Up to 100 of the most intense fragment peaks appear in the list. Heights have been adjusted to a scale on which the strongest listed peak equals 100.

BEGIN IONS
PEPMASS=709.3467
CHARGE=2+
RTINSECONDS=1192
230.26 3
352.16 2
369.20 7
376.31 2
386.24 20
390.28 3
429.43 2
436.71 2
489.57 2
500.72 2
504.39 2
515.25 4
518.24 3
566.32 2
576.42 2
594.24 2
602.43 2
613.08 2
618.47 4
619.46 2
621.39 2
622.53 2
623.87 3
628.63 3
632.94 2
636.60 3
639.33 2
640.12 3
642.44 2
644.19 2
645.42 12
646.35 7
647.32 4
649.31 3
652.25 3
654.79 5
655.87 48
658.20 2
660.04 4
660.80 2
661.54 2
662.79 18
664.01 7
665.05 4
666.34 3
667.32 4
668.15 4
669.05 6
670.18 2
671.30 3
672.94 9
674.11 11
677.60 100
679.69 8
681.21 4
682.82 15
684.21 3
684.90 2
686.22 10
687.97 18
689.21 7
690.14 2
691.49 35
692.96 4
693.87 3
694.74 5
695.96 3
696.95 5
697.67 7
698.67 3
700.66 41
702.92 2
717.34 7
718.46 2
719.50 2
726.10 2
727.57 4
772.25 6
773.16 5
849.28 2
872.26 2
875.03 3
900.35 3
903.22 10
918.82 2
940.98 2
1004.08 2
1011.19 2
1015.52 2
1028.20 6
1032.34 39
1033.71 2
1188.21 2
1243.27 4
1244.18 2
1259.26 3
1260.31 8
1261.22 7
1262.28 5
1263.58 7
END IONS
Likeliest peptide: (tmt)-C(cam)QQAWEPNR
Match confidence: high, 99%
Explained intensity: 22%
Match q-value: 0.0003
Observed mass: 1416.679 Da
Residues the ladder does not order: P7-R9
Peak assignments: 369.20: y3-NH3 | 386.24: y3 | 390.28: b1 | 515.25: y4 | 518.24: b2 | 684.21: y5-NH3 | 700.66: p-H2O^2 | 717.34: b4 | 718.46: b4 iso1 | 772.25: y6 | 900.35: y7 | 903.22: b5 | 1032.34: b6

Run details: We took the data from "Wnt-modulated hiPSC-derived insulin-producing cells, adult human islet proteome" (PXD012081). The sample was sourced from Homo sapiens. Sample details: run type: fraction series; material: hiPSC-derived pancreatic endocrine cells and adult pancreatic islets (mixed in TMT pool); extract: basic pH reversed-phase peptide fraction. Proteolytic enzyme: trypsin. Which instrument and fragmentation? Orbitrap Fusion and CID. MS2 resolution: low (0.5 m/z tolerance).